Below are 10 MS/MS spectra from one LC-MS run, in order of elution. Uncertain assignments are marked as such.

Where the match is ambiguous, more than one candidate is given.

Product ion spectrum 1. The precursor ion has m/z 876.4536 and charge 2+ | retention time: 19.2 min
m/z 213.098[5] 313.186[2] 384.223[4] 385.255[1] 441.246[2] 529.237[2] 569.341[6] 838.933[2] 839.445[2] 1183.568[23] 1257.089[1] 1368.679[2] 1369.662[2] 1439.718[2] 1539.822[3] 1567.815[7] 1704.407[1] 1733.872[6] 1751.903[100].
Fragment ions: 213.098 -> y2 | 529.237 -> y5 | 1183.568 -> y13 | 1368.679 -> y15 | 1439.718 -> y16 | 1567.815 -> y17 | 313.186 -> b3 | 384.223 -> b4 | 441.246 -> b5 | 569.341 -> b6 | 1539.822 -> b17 | 838.933 -> b18(2+) | 1751.903 -> precursor | 385.255 -> KAGK internal
Suggested sequence: SPKAGKPSAAAASVSTQHG
ID confidence: 0.90

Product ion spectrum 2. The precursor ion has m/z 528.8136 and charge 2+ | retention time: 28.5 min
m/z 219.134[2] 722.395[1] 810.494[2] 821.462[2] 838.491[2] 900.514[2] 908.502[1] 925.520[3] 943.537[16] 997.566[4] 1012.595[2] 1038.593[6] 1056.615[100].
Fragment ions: 219.134 -> y2 | 900.514 -> y8 | 838.491 -> b7 | 925.520 -> b8 | 722.395 -> b6-NH3 | 821.462 -> b7-NH3 | 908.502 -> b8-NH3 | 810.494 -> a7 | 1056.615 -> precursor
Suggested sequence: RPREVTVSL
ID confidence: 0.90

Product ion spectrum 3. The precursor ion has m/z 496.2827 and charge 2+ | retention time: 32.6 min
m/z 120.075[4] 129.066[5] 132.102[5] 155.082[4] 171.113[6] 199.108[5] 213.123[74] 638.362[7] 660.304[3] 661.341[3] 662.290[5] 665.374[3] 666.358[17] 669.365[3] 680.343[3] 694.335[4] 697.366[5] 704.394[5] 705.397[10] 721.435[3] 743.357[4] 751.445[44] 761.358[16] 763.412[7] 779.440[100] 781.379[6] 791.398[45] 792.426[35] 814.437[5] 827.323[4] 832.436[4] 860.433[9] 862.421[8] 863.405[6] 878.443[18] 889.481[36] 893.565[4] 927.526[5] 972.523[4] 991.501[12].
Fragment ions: 213.123 -> y2 | 666.358 -> b6 | 779.440 -> b7 | 638.362 -> a6 | 751.445 -> a7
Suggested sequence: SPREPVLPP
ID confidence: 0.80
Runners-up: anything else (0.20)

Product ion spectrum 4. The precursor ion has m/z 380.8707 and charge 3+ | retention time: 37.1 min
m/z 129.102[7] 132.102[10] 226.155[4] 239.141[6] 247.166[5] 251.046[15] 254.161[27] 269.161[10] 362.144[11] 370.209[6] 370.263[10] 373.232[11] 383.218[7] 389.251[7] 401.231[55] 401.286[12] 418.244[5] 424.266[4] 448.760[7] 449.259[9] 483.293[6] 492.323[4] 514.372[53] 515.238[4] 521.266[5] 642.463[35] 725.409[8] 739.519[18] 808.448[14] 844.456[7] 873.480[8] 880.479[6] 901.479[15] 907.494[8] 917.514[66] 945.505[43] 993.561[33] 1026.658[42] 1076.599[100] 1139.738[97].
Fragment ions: 132.102 -> y1 | 269.161 -> y2 | 370.209 -> y3 | 483.293 -> y4 | 448.760 -> y7(2+) | 993.561 -> y8 | 808.448 -> y6-NH3 | 945.505 -> b8-CH4SO
Suggested sequence: M(ox)PARWLTHL
ID confidence: 0.90
Probable second peptide in the scan: RPFPKLRIL [z=3] - 254.161 -> b2 | 401.231 -> b3 | 401.286 -> y3 | 514.372 -> y4 | 642.463 -> y5 | 739.519 -> y6

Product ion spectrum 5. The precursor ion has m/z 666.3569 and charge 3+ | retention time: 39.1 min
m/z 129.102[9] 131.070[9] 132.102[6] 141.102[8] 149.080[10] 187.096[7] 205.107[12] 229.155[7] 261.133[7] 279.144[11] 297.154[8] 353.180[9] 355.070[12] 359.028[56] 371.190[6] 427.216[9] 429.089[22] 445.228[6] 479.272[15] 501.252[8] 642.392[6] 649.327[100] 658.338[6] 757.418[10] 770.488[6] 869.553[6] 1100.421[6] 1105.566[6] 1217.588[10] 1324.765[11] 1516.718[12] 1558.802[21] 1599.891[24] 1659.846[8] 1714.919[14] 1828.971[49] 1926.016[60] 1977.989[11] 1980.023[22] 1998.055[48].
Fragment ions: 642.392 -> y6 | 770.488 -> y7 | 869.553 -> y8 | 1324.765 -> y12 | 1599.891 -> y14 | 1714.919 -> y15 | 1828.971 -> y16 | 1926.016 -> y17 | 141.102 -> a2
Suggested sequence: APNDFQNNVQVKVIRSPA
ID confidence: 0.90

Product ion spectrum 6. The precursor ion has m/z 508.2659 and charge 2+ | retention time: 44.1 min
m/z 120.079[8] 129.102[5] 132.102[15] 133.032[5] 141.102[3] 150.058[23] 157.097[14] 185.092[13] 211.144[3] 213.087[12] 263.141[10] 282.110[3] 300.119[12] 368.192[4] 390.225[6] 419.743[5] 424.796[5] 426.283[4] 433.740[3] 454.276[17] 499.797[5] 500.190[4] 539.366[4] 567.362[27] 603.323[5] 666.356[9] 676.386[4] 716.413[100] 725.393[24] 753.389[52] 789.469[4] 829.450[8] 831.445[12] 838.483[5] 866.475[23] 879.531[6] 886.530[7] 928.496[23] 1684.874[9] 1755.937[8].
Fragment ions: 150.058 -> y1 | 263.141 -> y2 | 716.413 -> y6 | 831.445 -> y7 | 928.496 -> y8 | 185.092 -> b2 | 300.119 -> b3 | 753.389 -> b7 | 866.475 -> b8 | 433.740 -> b8(2+) | 282.110 -> b3-H2O | 368.192 -> b7-H2O(2+) | 157.097 -> a2 | 725.393 -> a7 | 838.483 -> a8 | 213.087 -> PD internal | 454.276 -> PRTV internal | 567.362 -> PRTVL internal | 666.356 -> PDPRTV internal
Suggested sequence: SPDPRTVLM
ID confidence: 0.99

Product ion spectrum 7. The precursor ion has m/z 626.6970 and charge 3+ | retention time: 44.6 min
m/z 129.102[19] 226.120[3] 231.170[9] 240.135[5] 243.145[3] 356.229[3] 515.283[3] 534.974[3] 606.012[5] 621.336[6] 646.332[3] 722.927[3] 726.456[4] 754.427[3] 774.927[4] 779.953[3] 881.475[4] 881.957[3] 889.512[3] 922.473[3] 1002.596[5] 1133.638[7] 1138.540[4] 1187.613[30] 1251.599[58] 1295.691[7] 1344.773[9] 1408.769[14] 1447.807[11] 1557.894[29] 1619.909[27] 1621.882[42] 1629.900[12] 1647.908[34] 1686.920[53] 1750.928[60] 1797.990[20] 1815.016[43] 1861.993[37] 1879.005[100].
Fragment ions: 231.170 -> y2 | 243.145 -> b2 | 356.229 -> b3 | 726.456 -> b6 | 889.512 -> b7 | 1002.596 -> b8 | 1133.638 -> b9 | 1447.807 -> b12 | 774.927 -> b13(2+) | 1647.908 -> b14 | 226.120 -> b2-NH3 | 1629.900 -> b14-H2O | 1619.909 -> a14
Suggested sequence: NKIEKIYIMKADTVIV
ID confidence: 0.90

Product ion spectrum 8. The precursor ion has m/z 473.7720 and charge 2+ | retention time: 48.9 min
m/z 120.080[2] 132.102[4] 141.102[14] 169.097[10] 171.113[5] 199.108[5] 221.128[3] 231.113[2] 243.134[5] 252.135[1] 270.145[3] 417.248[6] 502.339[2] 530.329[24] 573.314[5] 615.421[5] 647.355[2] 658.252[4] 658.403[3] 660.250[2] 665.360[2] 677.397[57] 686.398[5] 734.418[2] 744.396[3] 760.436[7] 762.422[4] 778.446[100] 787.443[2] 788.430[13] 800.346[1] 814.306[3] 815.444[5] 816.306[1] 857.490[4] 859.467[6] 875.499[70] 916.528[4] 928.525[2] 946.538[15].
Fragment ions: 132.102 -> y1 | 417.248 -> y3 | 530.329 -> y4 | 677.397 -> y5 | 778.446 -> y6 | 875.499 -> y7 | 169.097 -> b2 | 270.145 -> b3 | 686.398 -> b6 | 815.444 -> b7 | 243.134 -> y2-H2O | 760.436 -> y6-H2O | 857.490 -> y7-H2O | 252.135 -> b3-H2O | 141.102 -> a2 | 658.403 -> a6 | 787.443 -> a7 | 946.538 -> precursor | 171.113 -> PT-CO internal | 199.108 -> PT internal | 120.080 -> imm. F
Suggested sequence: APTFLREL
ID confidence: 0.99

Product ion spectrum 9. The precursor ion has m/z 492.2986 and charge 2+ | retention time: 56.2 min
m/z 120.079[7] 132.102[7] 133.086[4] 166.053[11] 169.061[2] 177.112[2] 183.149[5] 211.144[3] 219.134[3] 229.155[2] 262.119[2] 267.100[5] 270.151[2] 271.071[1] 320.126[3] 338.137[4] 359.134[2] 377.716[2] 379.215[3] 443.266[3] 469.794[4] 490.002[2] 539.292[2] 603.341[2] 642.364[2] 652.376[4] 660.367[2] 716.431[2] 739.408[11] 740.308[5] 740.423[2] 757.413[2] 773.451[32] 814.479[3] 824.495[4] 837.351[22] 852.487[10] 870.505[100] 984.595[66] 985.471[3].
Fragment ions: 132.102 -> y1 | 219.134 -> y2 | 603.341 -> y5 | 716.431 -> y6 | 773.451 -> y7 | 870.505 -> y8 | 211.144 -> b2 | 652.376 -> b6 | 852.487 -> b8 | 183.149 -> a2 | 824.495 -> a8 | 539.292 -> PGIRD internal
Suggested sequence: LPGIRDLSL
ID confidence: 0.99

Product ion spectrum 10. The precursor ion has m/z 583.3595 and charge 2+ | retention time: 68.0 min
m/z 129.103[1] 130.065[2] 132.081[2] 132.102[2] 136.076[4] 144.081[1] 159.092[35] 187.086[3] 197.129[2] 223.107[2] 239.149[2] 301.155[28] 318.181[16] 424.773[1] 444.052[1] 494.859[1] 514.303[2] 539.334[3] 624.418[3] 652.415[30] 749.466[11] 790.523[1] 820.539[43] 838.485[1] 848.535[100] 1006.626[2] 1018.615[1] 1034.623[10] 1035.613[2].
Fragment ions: 132.102 -> y1 | 318.181 -> y2 | 514.303 -> y4 | 539.334 -> b5 | 652.415 -> b6 | 749.466 -> b7 | 848.535 -> b8 | 424.773 -> b8(2+) | 1034.623 -> b9 | 624.418 -> a6 | 820.539 -> a8 | 1006.626 -> a9 | 197.129 -> PV internal | 159.092 -> imm. W
Suggested sequence: SPRVVLPVWL
ID confidence: 0.99

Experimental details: The sample under study is from Homo sapiens. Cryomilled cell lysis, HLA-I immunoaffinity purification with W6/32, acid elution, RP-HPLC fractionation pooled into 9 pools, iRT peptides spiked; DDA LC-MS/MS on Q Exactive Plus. A protease was not used on the sample before the peptides were measured.